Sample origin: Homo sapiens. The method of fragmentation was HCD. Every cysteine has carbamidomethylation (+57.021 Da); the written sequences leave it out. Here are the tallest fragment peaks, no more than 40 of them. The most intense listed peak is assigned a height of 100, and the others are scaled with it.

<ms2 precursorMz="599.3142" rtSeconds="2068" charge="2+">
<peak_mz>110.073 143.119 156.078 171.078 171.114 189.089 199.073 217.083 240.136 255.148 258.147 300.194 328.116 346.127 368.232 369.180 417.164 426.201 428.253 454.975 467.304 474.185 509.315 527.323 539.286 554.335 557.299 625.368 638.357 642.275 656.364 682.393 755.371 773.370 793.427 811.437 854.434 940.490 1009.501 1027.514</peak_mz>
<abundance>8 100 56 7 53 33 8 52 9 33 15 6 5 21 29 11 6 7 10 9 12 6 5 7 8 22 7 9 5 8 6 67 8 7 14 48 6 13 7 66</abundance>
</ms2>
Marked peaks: y1 156.08, y2 255.15, y3 368.23, y4 467.30, y5 554.34, y6 625.37, y7 682.39, y8 811.44, y9 940.49, y10 1027.51, b2 171.11, b3 258.15, y8-18 793.43, y10-18 1009.50, b3-18 240.14, b4-18 369.18, a2 143.12, int. SE-28 189.09, int. SE-18 199.07, int. SE 217.08, int. SVL 300.19, int. SEE-18 328.12, int. SEE 346.13, H immonium 110.07
Peptide call: AVSEEGASVLVH [99%]
PTMs: none
Theoretical neutral mass: 1196.6037 Da
Bond coverage: 10 of 11
Source protein: Phosphatidylinositol-3-phosphate phosphatase MTMR7 (MTMR7, Q9Y216)